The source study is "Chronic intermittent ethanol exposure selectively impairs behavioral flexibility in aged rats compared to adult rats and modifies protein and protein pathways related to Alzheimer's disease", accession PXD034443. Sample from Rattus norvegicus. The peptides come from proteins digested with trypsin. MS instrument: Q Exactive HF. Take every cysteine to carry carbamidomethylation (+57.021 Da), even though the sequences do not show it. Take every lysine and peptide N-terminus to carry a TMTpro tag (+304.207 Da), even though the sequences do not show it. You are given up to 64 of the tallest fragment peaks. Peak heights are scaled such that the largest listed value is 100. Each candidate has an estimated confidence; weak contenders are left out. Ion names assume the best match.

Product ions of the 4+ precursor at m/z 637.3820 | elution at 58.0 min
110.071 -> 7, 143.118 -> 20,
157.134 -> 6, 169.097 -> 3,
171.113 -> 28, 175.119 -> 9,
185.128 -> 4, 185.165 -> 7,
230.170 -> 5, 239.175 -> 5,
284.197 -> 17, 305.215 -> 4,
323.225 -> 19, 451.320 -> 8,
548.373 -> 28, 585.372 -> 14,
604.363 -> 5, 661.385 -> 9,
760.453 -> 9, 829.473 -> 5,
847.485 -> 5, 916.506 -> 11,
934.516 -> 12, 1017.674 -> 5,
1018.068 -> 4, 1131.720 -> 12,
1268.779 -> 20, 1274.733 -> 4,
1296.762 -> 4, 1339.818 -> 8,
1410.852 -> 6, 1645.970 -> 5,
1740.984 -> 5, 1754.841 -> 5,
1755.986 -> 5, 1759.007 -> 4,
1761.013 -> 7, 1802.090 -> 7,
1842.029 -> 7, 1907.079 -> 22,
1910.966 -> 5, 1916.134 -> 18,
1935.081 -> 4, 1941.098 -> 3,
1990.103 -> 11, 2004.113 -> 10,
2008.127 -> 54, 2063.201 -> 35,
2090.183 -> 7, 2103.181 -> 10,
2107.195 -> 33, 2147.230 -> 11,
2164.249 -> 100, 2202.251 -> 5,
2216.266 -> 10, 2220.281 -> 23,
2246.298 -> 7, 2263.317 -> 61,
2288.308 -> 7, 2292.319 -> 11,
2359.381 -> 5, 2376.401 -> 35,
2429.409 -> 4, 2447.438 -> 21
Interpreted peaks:
  175.12 y1
  585.37 y5
  1017.67 y6
  1131.72 y7
  1268.78 y8
  1339.82 y9
  1410.85 y10
  1759.01 y13
  1740.98 y13-H2O
  1842.03 y14-H2O
  1941.10 y15-H2O
  110.07 imm(H)
  305.22 cleaved tag
Suggested sequence: VALVTFNSAAHNKPSLIR [high, 90%]
Elemental formula: C103[13C]14H194N28[15N]4O30 | Error: -0.0 ppm | Share of listed intensity explained: 12% | Organism: Rattus norvegicus | Observed mass: 2545.499 Da